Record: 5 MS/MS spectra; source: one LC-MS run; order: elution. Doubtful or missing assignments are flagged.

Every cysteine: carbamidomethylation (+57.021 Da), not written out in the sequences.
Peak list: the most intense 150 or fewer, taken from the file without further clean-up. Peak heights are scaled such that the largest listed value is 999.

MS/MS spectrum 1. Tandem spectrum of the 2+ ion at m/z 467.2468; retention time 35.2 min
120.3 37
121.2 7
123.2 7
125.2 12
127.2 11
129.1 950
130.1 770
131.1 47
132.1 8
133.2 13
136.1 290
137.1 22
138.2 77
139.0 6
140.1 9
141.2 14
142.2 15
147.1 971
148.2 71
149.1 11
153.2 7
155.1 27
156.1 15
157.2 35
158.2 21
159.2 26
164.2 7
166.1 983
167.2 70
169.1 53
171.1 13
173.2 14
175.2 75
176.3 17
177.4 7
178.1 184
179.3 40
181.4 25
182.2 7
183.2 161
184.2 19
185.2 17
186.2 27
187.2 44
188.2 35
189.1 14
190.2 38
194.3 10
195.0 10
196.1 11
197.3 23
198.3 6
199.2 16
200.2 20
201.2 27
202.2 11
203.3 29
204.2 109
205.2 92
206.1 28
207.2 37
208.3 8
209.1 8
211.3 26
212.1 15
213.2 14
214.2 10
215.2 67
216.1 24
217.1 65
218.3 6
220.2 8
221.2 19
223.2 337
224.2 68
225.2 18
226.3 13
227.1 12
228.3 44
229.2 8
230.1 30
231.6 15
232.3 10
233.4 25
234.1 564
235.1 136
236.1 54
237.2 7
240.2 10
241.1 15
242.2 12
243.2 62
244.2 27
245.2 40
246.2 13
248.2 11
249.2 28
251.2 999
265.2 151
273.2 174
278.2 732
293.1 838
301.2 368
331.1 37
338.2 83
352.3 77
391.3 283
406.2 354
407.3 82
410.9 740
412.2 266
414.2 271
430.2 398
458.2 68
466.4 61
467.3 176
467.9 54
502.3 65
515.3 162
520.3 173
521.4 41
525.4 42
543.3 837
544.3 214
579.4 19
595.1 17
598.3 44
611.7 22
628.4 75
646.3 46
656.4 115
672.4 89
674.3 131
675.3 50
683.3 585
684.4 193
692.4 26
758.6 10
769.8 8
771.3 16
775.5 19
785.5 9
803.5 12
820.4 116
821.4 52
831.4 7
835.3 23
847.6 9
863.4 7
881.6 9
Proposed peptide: IHYEIMK (near certain, 99%)
Fragment annotation: 251.2 is b2; 147.1 is y1; 129.1 is y1-H2O; 543.3 is b4; 410.9 is y6²⁺; 278.2 is y2; 683.3 is y5; 223.2 is a2; 136.1 is imm. Y; 391.3 is y3; 414.2 is b3; 544.3 is b4 M+1; 684.4 is y5 M+1; 520.3 is y4; 820.4 is y6; 656.4 is b5; 628.4 is a5; 502.3 is y4-H2O; 821.4 is y6 M+1; 521.4 is y4 M+1

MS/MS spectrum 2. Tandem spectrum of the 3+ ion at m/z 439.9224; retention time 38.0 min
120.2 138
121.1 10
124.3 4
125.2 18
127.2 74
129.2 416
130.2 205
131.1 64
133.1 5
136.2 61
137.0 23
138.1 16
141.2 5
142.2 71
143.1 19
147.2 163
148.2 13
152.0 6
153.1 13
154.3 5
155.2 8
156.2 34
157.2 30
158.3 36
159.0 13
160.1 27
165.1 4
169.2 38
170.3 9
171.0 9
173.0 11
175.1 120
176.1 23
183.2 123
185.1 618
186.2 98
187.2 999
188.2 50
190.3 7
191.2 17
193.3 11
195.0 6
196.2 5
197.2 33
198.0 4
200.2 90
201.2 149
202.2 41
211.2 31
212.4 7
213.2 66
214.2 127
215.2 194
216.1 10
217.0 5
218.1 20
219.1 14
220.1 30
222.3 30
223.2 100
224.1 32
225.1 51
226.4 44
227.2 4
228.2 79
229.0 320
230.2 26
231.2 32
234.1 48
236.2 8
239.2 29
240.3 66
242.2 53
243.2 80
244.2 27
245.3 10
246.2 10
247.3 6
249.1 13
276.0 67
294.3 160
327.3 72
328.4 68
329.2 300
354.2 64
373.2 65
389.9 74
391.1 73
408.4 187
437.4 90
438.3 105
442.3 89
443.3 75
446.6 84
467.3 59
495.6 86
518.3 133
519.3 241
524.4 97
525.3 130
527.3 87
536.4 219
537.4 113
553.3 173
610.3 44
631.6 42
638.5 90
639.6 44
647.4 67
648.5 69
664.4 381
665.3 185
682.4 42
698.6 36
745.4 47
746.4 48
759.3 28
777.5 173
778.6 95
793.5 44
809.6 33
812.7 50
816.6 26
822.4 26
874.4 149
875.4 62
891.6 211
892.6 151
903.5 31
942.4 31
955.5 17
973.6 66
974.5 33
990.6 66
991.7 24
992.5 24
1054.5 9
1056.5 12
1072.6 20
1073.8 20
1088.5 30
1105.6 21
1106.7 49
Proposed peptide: unknown

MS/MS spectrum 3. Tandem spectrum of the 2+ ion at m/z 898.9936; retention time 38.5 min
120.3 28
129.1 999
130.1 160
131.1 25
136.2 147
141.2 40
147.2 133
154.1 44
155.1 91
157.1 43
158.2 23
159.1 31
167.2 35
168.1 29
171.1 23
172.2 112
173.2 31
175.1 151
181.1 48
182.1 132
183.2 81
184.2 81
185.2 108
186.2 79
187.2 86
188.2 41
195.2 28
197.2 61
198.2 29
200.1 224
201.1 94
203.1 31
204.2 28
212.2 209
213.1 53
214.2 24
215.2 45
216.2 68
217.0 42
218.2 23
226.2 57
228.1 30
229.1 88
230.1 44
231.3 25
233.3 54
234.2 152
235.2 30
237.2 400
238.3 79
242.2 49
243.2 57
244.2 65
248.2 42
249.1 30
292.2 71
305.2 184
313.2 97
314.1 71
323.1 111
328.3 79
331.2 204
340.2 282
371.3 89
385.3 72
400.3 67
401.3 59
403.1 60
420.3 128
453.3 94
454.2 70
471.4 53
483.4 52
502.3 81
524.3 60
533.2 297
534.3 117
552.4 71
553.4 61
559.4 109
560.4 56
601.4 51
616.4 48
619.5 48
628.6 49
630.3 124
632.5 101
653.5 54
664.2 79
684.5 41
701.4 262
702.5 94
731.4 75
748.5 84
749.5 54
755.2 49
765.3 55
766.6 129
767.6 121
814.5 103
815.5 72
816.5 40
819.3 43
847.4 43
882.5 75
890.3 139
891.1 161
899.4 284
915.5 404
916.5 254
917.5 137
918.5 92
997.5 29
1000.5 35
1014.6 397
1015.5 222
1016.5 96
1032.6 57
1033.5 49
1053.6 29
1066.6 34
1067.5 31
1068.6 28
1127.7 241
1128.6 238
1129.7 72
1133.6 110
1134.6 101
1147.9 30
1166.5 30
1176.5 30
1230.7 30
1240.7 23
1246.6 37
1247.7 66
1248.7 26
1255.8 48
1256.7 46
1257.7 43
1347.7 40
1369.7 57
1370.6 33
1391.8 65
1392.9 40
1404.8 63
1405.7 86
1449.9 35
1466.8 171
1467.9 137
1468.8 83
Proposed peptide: QAMPNKLVTIAAGNNVR (near certain, 99%)
Fragment annotation: 915.5 is y9; 1014.6 is y10; 701.4 is y7; 916.5 is y9 M+1; 1127.7 is y11; 200.1 is b2; 1015.5 is y10 M+1; 331.2 is b3; 1466.8 is y14; 175.1 is y1; 890.3 is precursor-H2O²⁺; 1467.9 is y14 M+1; 182.1 is b2-H2O; 630.3 is y6; 172.2 is a2; 559.4 is y5; 814.5 is y8; 313.2 is b3-H2O; 702.5 is y7 M+1; 502.3 is y4; 882.5 is b8; 1391.8 is b14-H2O; 524.3 is b5-H2O; 1369.7 is y13; 765.3 is b7-H2O; 1255.8 is y12; 1256.7 is y12 M+1; 157.1 is y1-H2O; 1449.9 is y14-NH3; 1370.6 is y13 M+1

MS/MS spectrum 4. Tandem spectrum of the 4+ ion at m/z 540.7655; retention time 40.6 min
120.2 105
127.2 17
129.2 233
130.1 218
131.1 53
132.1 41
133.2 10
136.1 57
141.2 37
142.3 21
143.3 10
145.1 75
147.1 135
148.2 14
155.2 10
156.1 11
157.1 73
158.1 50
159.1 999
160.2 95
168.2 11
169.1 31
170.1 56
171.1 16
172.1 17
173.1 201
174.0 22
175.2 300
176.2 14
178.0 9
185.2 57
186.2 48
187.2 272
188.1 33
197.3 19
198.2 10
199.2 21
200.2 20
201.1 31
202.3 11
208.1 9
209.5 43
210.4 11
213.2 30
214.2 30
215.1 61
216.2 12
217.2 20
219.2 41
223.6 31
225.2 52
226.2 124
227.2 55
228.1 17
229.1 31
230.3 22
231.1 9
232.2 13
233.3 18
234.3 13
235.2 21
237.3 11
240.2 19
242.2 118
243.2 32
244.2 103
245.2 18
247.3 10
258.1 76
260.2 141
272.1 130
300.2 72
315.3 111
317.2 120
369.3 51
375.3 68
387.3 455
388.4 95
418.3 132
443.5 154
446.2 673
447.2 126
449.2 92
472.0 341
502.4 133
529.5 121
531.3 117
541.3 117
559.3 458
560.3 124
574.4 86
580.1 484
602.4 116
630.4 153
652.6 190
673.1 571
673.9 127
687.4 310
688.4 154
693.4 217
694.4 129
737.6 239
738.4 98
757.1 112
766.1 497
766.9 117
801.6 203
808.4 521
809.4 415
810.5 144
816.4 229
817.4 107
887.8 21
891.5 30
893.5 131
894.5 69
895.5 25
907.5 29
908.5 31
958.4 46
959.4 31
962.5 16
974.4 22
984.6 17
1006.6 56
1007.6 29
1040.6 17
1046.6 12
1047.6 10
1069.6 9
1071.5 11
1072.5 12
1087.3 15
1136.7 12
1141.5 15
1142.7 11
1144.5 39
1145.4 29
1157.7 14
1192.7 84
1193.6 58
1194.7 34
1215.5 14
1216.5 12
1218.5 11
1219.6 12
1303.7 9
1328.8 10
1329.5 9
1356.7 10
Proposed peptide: RCELAGEWTDRHFDLVR (near certain, 99%)
Fragment annotation: 159.1 is imm. W; 446.2 is b3; 673.1 is y10²⁺; 766.1 is y12²⁺; 580.1 is y9²⁺; 559.3 is b4; 387.3 is y3; 472.0 is y7²⁺; 687.4 is b6; 175.2 is y1; 737.6 is y11²⁺; 129.2 is a1; 816.4 is b7; 801.6 is y13²⁺; 688.4 is b6 M+1; 630.4 is b5; 502.4 is y4; 418.3 is a3; 447.2 is b3 M+1; 560.3 is b4 M+1; 529.5 is y8²⁺; 317.2 is b2; 531.3 is a4; 602.4 is a5; 817.4 is b7 M+1; 120.2 is imm. F; 388.4 is y3 M+1; 449.2 is y10³⁺; 300.2 is b2-NH3; 369.3 is y3-H2O; 223.6 is b3²⁺

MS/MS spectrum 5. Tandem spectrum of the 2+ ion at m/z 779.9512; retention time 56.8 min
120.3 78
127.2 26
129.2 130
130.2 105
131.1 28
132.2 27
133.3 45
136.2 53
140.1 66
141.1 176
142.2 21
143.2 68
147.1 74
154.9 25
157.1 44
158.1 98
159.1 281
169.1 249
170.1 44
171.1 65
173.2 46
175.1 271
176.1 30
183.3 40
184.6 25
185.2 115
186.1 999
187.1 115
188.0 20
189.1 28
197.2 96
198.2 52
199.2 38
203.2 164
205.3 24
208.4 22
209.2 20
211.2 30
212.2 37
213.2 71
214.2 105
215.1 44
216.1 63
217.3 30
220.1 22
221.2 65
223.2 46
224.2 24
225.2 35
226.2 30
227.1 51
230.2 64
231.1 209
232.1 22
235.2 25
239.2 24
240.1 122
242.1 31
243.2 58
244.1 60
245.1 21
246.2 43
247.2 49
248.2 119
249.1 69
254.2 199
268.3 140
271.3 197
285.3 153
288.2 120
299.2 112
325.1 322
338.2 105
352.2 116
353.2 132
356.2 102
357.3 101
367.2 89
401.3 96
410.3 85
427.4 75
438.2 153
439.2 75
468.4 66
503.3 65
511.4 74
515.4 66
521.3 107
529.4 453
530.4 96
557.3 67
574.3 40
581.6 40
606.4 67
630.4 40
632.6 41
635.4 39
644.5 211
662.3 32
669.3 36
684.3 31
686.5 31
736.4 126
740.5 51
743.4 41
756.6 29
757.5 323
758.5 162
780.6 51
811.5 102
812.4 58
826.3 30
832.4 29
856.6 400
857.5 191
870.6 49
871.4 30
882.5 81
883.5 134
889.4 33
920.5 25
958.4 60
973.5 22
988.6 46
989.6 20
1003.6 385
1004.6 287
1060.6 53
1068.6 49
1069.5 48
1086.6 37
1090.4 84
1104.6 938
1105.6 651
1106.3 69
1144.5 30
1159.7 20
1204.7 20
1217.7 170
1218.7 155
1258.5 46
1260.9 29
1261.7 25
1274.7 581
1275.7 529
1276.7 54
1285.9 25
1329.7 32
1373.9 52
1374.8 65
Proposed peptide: ANIGITFVLDQVIR (very likely, 90%)
Fragment annotation: 186.1 is b2; 175.1 is y1; 169.1 is b2-NH3; 271.3 is a3 or y2-NH3; 288.2 is y2; 299.2 is b3; 338.2 is b4-H2O; 356.2 is b4; 158.1 is a2 or y1-NH3; 1090.4 is y9; 515.4 is y4; 1373.9 is y12; 157.1 is y1-H2O; 743.4 is y6; 630.4 is y5

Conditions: Source organism: Flavobacterium sp. 316. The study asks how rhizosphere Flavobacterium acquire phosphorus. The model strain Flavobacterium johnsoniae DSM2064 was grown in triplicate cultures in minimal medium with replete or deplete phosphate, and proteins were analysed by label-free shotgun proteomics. Sample conditions: strain: DSM2064 (UW101); treatment: phosphate deplete; dose: 50 µM KH2PO4; medium: Minimal A medium with glucose. The protease here was trypsin. Run on Orbitrap Fusion ETD. Fragment tolerance: 0.5 m/z.